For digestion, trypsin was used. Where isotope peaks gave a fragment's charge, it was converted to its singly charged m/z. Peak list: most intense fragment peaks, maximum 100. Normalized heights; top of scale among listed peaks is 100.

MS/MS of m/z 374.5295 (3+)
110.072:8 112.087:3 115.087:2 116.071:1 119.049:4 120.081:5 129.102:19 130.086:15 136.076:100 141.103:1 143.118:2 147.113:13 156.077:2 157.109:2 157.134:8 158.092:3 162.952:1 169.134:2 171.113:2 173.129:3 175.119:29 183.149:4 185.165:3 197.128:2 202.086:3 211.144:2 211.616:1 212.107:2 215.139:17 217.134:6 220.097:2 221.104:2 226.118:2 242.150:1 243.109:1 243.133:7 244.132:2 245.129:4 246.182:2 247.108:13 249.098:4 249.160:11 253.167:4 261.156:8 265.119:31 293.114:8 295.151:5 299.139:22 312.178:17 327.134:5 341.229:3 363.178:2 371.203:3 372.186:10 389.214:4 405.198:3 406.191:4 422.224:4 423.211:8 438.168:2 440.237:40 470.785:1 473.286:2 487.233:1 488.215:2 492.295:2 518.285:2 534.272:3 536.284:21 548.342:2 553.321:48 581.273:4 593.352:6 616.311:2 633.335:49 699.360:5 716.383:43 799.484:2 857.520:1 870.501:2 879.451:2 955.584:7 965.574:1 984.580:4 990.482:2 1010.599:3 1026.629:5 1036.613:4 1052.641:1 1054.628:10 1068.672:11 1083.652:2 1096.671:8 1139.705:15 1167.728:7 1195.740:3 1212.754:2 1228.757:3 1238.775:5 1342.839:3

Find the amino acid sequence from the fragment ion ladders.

The precursor's neutral mass is 1120.567 Da, given m/z 374.5295 and charge 3+.

y ions: C-terminus first, starting mass water plus a proton (19.018):
y1 175.119: +156.101 = R
y2 312.178: +137.059 = H
y3 440.237: +128.059 = Q
y4 553.321: +113.084 = L/I
y5 716.383: +163.062 = Y
y6 879.451: +163.068 = Y
From the last y ion to the intact peptide (MH+): 242.12 = a gap consistent with E + L/I, or K + N

Partial sequence: [242.12 Da]YYLQHR. L is written for L/I.

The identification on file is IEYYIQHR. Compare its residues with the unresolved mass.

Gap 242.12 -> IE (242.127)
The peptide's calculated mass is 1120.567 Da.

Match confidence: confident
What each peak is: 136.08 -> immonium Y, 553.32 -> y4, 716.38 -> y5, 440.24 -> y3, 265.12 -> EY-CO internal, 175.12 -> y1, 299.14 -> YY-CO internal, 312.18 -> y2, 215.14 -> a2, 423.21 -> y3-NH3, 293.11 -> EY internal, 110.07 -> immonium H, 243.13 -> b2, 699.36 -> y5-NH3, 327.13 -> YY internal, 295.15 -> y2-NH3, 422.22 -> y3-H2O, 158.09 -> y1-NH3, 112.09 -> immonium R-NH3, 879.45 -> y6, 157.11 -> y1-H2O, 212.11 -> y3-NH3++, 990.48 -> y7-H2O, 242.15 -> IQ internal